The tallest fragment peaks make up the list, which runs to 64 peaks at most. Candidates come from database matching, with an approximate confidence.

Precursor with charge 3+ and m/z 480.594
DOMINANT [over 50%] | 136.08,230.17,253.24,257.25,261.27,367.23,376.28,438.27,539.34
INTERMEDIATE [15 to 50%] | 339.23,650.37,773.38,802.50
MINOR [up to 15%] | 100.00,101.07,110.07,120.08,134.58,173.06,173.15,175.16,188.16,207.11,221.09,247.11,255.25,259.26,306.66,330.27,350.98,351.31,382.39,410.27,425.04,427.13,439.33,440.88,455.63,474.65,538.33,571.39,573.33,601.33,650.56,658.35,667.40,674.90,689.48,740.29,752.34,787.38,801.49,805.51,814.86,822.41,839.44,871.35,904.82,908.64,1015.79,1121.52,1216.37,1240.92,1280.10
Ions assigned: 101.07 = Imm-Q | 110.07 = Imm-H | 136.08 = Imm-Y | 173.06 = int. GD | 221.09 = int. YG | 230.17 = cleaved tag | 339.23 = a1 | 367.23 = b1 | 376.28 = y1 | 410.27 = a2 | 438.27 = b2 | 539.34 = y2 | 573.33 = a3 | 601.33 = b3 | 650.37 = y3-NH3 | 658.35 = b4 | 667.40 = y3 | 773.38 = b5 | 822.41 = y5-NH3 | 839.44 = y5
Rank 1: (+229.16)-HAYGDQYK(+229.16) (firm, 99%)
Modified residues: a TMT 6/10/11-plex tag on the N-terminus and a TMT 6/10/11-plex tag on K8
Monoisotopic mass: 1438.7611 Da
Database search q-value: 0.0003
Protein: isocitrate dehydrogenase (NADP(+)) (MGAL_10B082744, A0A8B6C864)
Location: 157-164
Organism: Mytilus galloprovincialis

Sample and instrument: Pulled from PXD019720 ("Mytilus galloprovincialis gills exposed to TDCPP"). This one is from Mytilus galloprovincialis. The sample: run type: fraction series; material: gills; mixed conditions: control, solvent control (acetone) and TDCPP 10 µg/L at 7 and 28 days; extract: high pH reversed-phase peptide fraction; fraction: fraction 6. Protease used: trypsin. These spectra were measured on LTQ Orbitrap Elite.